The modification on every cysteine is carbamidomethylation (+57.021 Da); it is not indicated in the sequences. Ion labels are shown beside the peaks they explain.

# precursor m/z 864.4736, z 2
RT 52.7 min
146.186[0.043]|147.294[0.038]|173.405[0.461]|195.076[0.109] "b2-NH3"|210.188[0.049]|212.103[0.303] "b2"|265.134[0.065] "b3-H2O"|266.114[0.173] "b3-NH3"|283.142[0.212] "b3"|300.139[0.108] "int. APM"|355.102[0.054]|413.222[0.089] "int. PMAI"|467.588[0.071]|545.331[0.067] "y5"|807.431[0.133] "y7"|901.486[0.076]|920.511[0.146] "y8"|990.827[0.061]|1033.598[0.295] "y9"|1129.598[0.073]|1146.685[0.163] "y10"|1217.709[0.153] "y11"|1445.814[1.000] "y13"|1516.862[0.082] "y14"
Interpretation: NPAPMAILLFDLDGLK - very high, 99%
Chemical formula: C80H130N18O22S | Calculated monoisotopic mass: 1726.9328 Da | Error: -0.1 ppm | Share of listed intensity explained: 77% | Bonds covered: 8 of 15 | Organism: Ferrimicrobium acidiphilum | Precursor neutral mass: 1726.933 Da | Order not shown by the fragments: N1-P2, P4-M5, F10-D11, L12-K16

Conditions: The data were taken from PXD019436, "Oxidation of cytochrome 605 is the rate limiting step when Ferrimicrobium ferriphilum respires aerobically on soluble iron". The origin of the sample is Ferrimicrobium acidiphilum DSM 19497. The study asks which respiratory proteins let the acidophilic actinobacterium Ferrimicrobium acidiphilum oxidise extracellular ferrous iron, combining in situ absorbance kinetics on intact cells with genomic and proteomic analysis. For the proteome, a single cell pellet was digested and fractionated offline into 12 fractions, each analysed by LC-MS/MS. Recorded for this sample: strain: DSM 19497; material: cells. Digestion of the proteins employed trypsin. Acquisition: HCD on Orbitrap Fusion.